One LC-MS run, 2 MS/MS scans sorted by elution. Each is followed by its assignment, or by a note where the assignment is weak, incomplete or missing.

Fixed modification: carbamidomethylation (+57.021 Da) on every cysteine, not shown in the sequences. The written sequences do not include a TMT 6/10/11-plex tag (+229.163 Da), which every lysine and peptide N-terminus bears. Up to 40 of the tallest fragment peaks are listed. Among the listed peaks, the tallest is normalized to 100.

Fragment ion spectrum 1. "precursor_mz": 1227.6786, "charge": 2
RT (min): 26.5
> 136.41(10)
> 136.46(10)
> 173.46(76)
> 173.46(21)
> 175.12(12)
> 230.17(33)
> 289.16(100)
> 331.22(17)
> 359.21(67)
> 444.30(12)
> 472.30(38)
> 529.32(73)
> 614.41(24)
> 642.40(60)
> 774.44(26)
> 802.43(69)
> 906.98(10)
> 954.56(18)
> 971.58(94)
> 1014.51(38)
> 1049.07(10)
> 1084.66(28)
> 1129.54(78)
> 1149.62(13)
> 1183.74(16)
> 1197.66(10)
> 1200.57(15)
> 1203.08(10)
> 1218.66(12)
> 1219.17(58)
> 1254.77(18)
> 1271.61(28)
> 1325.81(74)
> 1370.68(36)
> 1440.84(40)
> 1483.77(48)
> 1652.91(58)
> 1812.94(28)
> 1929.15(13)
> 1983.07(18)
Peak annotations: 289.16 [y2], 971.58 [y6], 1129.54 [b8], 1325.81 [y10], 529.32 [b3], 802.43 [b5], 359.21 [b1], 642.40 [b4], 1219.17 [parent-NH3(2+)], 1652.91 [y13], 1483.77 [b12], 1440.84 [y11], 1014.51 [b7], 472.30 [b2], 1370.68 [b11], 230.17 [tag ion], 1084.66 [y7], 1271.61 [b10], 1812.94 [y14], 774.44 [a5], 614.41 [a4], 1254.77 [y9], 1983.07 [y16], 954.56 [y6-NH3], 331.22 [a1], 1183.74 [y8], 1200.57 [b9], 1218.66 [parent-H2O(2+)], 444.30 [a2], 175.12 [y1], 906.98 [y14(2+)]
Proposed peptide: ELGICPDDAAVIPIKN[Deamidated]NR [98%]
Formula: C101[13C]8H182N26[15N]2O33S
Error: +3.0 ppm
Matched intensity: 88%
Cleavages seen: 13 of 17

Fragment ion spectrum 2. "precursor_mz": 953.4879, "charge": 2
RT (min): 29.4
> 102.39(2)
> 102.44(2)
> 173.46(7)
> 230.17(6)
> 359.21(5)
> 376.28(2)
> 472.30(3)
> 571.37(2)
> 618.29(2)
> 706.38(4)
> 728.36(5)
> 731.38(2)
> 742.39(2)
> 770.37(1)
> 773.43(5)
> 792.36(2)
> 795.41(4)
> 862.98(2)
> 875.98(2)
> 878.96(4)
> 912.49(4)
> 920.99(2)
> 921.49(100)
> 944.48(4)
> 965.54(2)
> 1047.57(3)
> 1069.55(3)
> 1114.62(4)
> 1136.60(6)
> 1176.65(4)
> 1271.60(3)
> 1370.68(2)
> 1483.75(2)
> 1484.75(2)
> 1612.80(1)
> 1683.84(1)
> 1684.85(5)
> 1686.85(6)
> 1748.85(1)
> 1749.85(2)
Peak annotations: 921.49 [parent-CH4SO(2+)], 230.17 [tag ion], 1136.60 [b8], 359.21 [b1], 773.43 [b5], 706.38 [y4-CH4SO], 944.48 [parent-H2O(2+)], 1069.55 [y7-CH4SO], 472.30 [b2], 1271.60 [y9-CH4SO], 1370.68 [y10-CH4SO], 571.37 [b3], 376.28 [y1], 770.37 [y4]
Proposed peptide: EIVSDLIDSCM[Oxidation]K with a sodium ion in place of a proton (+21.982 Da) (unlocalised) [40%]

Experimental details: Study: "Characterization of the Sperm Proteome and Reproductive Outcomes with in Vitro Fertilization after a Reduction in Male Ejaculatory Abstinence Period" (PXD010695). This sample is of Homo sapiens origin. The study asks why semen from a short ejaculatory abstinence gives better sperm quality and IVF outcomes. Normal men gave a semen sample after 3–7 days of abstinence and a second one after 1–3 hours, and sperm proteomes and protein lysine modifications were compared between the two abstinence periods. The peptides result from digestion with trypsin. How were the spectra acquired? On Orbitrap Fusion, using HCD.